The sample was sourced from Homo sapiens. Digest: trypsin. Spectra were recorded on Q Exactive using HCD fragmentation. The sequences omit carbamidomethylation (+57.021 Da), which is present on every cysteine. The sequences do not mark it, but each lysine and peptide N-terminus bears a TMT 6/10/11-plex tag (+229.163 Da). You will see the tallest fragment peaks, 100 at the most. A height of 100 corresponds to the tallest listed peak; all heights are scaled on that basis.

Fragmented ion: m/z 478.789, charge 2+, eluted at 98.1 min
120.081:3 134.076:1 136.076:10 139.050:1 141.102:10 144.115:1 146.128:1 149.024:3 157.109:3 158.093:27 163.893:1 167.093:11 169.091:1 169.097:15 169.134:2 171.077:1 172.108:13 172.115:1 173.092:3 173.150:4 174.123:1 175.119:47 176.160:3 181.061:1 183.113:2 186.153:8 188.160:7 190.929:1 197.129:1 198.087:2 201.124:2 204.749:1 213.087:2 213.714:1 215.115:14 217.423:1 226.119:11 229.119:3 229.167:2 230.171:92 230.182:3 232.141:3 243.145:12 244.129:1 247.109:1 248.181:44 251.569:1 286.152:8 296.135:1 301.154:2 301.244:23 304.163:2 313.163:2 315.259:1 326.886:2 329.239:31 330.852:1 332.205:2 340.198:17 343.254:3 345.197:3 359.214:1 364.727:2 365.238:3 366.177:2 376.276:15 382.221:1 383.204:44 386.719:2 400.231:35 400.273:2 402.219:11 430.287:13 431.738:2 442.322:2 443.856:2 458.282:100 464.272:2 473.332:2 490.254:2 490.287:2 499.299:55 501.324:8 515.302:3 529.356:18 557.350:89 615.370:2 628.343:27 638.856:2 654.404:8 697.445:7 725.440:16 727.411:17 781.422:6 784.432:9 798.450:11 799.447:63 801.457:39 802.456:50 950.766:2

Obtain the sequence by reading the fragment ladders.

At charge 2+, a precursor m/z of 478.789 gives a neutral mass of 955.563 Da.

Take water plus a proton (19.018) as the start and read the y series from the C-terminus:
y1 175.119: +156.101 = R
y2 232.141: +57.022 = G
y4 400.231: +168.090 = tentatively A + P, order unknown
y5 499.299: +99.068 = V
y6 628.343: +129.044 = E
Delta mass, final y ion to intact peptide (MH+): 328.23 = V with the terminal +229.16

b series, reading in from the N-terminus, initial value a proton (1.007):
b1 329.239: +328.232 = V with the terminal +229.16
b2 458.282: +129.043 = E
b3 557.350: +99.068 = V
b4 654.404: +97.054 = P
b5 725.440: +71.036 = A
Between the last b ion and the whole peptide (MH+ - H2O): 213.12 = tentatively G + R, or N + V, order unknown

The assignment is VEVPAGR, and calculation gives its mass as 955.565 Da.

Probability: 99%
Peak identities: 175.119 is y1 | 232.141 is y2 | 400.231 is y4 | 499.299 is y5 | 628.343 is y6 | 329.239 is b1 | 458.282 is b2 | 557.350 is b3 | 654.404 is b4 | 725.440 is b5 | 157.109 is y1-H2O | 158.093 is y1-NH3 | 215.115 is y2-NH3 | 286.152 is y3-NH3 | 382.221 is y4-H2O | 383.204 is y4-NH3 | 301.244 is a1 | 430.287 is a2 | 529.356 is a3 | 697.445 is a5 | 141.102 is internal PA-CO | 169.097 is internal PA | 169.134 is internal VP-CO | 197.129 is internal VP | 201.124 is internal EV-CO | 226.119 is internal PAG | 229.119 is internal EV | 230.171 is intact tag